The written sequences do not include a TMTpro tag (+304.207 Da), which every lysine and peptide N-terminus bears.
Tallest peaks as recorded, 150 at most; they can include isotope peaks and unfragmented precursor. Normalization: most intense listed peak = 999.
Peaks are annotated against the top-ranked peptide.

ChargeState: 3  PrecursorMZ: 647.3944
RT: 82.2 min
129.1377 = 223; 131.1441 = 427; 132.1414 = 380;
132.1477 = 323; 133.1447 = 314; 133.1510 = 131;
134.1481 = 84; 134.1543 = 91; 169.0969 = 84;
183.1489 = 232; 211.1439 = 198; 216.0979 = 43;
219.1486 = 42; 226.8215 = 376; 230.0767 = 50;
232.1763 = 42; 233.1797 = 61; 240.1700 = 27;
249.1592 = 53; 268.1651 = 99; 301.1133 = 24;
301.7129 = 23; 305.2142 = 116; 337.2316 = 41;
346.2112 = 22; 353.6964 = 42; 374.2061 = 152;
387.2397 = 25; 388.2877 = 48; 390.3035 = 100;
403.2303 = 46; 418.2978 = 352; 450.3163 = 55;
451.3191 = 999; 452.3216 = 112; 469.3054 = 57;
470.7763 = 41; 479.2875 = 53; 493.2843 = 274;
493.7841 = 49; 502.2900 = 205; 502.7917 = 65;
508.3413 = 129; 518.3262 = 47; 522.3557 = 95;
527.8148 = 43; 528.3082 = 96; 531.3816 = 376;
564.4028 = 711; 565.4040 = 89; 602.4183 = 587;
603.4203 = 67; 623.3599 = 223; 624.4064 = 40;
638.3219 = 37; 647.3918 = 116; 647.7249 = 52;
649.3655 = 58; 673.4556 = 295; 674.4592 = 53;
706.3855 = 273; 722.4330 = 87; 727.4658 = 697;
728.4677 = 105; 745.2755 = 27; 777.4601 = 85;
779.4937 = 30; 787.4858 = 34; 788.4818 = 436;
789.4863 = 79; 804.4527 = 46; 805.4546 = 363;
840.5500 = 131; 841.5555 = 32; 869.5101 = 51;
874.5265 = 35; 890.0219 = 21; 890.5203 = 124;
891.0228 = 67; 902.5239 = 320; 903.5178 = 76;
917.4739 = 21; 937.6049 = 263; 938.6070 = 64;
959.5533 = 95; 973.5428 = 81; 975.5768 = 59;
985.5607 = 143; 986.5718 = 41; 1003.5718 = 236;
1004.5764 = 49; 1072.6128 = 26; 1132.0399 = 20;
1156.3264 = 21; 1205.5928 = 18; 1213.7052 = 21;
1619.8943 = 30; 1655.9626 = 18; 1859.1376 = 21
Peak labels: 129.14 -> reporter, 131.14 -> reporter, 132.14 -> reporter, 132.15 -> reporter, 133.14 -> reporter, 133.15 -> reporter, 134.15 -> reporter, 134.15 -> reporter, 183.15 -> int. PL-CO, 211.14 -> int. PL, 216.10 -> int. NT, 230.08 -> int. DN, 301.11 -> int. ADN, 305.21 -> intact tag, 374.21 -> int. PLY, 390.30 -> a1, 418.30 -> b1, 451.32 -> y1, 452.32 -> y1 iso1, 469.31 -> y5²⁺, 531.38 -> b2, 564.40 -> y2, 565.40 -> y2 iso1, 602.42 -> b3, 603.42 -> b3 iso1, 647.39 -> precursor³⁺, 647.72 -> precursor³⁺ iso1, 673.46 -> b4, 674.46 -> b4 iso1, 727.47 -> y3, 728.47 -> y3 iso1, 788.48 -> b5, 789.49 -> b5 iso1, 840.55 -> y4, 841.56 -> y4 iso1, 874.53 -> a6, 902.52 -> b6, 937.60 -> y5, 938.61 -> y5 iso1, 975.58 -> a7, 985.56 -> b7-H2O, 986.57 -> b7-H2O iso1, 1003.57 -> b7, 1004.58 -> b7 iso1, 1213.71 -> b9
ID: ILAADNTPLYIK
ID confidence: 99%
Mods: only the fixed ones
Chemical formula: C78[13C]14H152N16[15N]4O24
Mass error: -1.3 ppm
Cleavages seen: 11 of 11

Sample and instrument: enzyme=trypsin. Instrument = Orbitrap Fusion Lumos.